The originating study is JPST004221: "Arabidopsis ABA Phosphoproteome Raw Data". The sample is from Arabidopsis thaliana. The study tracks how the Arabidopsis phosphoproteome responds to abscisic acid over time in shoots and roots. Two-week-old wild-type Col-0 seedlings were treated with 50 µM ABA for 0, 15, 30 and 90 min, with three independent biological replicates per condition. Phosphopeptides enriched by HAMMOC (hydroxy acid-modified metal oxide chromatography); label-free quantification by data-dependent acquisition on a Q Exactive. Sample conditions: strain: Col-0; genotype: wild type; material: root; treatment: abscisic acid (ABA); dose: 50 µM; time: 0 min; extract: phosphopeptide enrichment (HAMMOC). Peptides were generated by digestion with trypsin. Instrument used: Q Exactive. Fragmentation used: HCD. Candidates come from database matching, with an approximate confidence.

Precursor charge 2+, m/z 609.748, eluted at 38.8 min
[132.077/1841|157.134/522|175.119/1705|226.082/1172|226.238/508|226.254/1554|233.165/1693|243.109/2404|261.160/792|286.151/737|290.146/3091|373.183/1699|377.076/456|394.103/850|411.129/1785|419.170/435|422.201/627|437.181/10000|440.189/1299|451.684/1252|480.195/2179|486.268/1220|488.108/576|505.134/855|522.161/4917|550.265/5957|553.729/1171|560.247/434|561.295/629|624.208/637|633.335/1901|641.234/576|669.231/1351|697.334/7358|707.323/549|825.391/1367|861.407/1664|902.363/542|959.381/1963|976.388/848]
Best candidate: NQC(triox)QFIM(ox)DR, probability 90%
Modifications: trioxidation on C3 and oxidation on M7
Molecular formula: C47H75N15O19S2
Matched intensity: 71%
Backbone bonds with an ion: 7 of 8
Residues the ladder does not order: N1-Q2
Peak identities:
y1: 175.12
b2-NH3: 226.08
FI-CO internal: 233.17
b2: 243.11
FI internal: 261.16
y2: 290.15
y3-CH4SO: 373.18
b3-NH3: 377.08
b3: 394.10
y3-H2O: 419.17
y3: 437.18
y4-CH4SO: 486.27
b4-NH3: 505.13
b4: 522.16
y4: 550.27
y5-CH4SO: 633.34
a5: 641.23
b5: 669.23
y5: 697.33
y6: 825.39
y7: 976.39